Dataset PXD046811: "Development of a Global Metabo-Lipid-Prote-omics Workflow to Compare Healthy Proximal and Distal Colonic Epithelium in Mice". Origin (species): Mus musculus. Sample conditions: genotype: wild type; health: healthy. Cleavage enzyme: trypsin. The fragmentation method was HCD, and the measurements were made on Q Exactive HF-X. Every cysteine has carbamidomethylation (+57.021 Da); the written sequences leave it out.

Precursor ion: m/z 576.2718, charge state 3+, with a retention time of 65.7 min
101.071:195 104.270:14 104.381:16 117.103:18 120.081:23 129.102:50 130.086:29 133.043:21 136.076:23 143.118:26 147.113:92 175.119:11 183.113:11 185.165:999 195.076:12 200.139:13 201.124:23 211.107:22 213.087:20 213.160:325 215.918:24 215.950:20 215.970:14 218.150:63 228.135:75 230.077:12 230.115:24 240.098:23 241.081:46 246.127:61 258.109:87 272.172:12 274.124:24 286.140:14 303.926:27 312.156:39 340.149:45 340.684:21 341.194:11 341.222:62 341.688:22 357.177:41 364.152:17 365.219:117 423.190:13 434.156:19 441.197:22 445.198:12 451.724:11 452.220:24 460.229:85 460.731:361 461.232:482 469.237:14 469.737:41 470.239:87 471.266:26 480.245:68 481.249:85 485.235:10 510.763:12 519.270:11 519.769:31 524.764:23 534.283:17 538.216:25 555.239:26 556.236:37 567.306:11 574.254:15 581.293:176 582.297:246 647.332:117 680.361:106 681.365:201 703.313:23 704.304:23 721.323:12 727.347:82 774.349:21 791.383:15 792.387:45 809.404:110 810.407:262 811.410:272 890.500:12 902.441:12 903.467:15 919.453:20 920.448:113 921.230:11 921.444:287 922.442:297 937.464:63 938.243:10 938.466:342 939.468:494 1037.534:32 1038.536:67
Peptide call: TVYPSNYSSEFSFAK
Confidence in the match: probable, 90%
Other contenders: n/a
Theoretical neutral mass: 1725.7886 Da
Share of listed intensity explained: 9%
Cleavages seen: 4 of 14
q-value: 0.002
Precursor neutral mass: 1725.794 Da
Residues the ladder does not order: T1-V2, Y3-S12
Marked peaks: y1 147.113 | y2 218.150 | y3 365.219 | y3 2+ 183.113 | b2 201.124 | y1-H2O 129.102 | y1-NH3 130.086 | y2-H2O 200.139 | y5-NH3 582.297 | imm(F) 120.081 | imm(Y) 136.076
Probable co-eluting peptide: LVQEVTDFAK (2+, m/z 575.31): b2 213.160 | y4 480.245 | y5 581.293 | y6 680.361 | y7 809.404 | y8 937.464